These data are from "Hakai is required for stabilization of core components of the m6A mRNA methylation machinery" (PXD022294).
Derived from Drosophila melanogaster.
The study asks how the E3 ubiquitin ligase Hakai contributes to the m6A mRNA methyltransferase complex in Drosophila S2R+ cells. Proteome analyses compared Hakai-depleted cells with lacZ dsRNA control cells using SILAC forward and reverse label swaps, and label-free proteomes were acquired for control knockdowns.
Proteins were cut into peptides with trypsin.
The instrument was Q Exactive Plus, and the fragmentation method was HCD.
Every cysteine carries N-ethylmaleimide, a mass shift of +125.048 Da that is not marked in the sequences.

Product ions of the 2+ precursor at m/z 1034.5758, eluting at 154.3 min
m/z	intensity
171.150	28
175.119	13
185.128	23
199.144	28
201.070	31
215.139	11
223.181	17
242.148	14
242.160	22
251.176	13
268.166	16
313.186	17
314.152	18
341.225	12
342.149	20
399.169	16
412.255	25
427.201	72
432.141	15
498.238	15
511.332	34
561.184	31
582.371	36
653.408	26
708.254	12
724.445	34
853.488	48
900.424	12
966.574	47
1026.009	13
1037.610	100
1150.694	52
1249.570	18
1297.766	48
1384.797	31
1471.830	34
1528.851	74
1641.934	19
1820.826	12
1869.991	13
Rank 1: VVCLGSSFIALEAAAGLVSK(+8.01)
Confidence: 90%
Formula: C87[13C]6H154N20[15N]2O28S; Precursor mass error: +9.9 ppm; Matched intensity: 80%; Bond coverage: 16 of 19; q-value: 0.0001; Stretches of unproven order: G16-L17, S19-K20
Peak annotations:
242.160,y2
341.225,y3
511.332,y5
582.371,y6
653.408,y7
724.445,y8
853.488,y9
966.574,y10
1037.610,y11
1150.694,y12
1297.766,y13
1384.797,y14
1471.830,y15
1528.851,y16
1641.934,y17
1869.991,y18
199.144,b2
427.201,b3
900.424,b8-H2O
171.150,a2
185.128,IA internal
242.148,AGL internal
313.186,AAGL internal
314.152,CL-CO internal
342.149,CL internal
399.169,CLG internal
498.238,VCLG internal